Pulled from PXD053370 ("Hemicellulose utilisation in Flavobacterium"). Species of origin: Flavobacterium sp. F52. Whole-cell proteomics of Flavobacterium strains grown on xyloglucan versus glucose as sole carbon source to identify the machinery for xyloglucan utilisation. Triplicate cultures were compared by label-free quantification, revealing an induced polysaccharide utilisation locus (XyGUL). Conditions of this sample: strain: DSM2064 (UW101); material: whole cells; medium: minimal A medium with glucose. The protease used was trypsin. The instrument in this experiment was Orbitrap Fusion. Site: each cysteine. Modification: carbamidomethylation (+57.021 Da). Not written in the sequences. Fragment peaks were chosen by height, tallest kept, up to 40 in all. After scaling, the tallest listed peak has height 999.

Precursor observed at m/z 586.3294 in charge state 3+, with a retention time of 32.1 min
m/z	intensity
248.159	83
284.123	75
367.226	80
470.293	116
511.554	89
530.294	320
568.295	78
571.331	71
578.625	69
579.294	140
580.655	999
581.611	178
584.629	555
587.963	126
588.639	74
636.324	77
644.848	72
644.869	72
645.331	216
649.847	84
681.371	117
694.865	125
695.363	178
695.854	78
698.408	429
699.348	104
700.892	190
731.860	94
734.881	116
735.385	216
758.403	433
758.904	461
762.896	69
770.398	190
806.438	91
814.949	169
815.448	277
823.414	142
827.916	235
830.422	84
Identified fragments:
  248.159 y2
  530.294 y9++
  700.892 y12++
  758.403 y13++
  814.949 y14++
  470.293 b4
  698.408 b6
  806.438 y14-NH3++
  568.295 b5-NH3
  681.371 b6-NH3
  580.655 parent-NH3+++
  699.348 PMDKQV internal
  758.904 y13++ isotope
  815.448 y14++ isotope
First choice: KLDLDIPMDKQVLTK (90%)
Mods: none
Formula: C78H137N19O24S
Calculated mass: 1755.9805 Da
Intensity explained: 52%
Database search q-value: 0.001
Precursor neutral mass: 1755.966 Da
Stretches of unproven order: D5-I6, P7-L13, T14-K15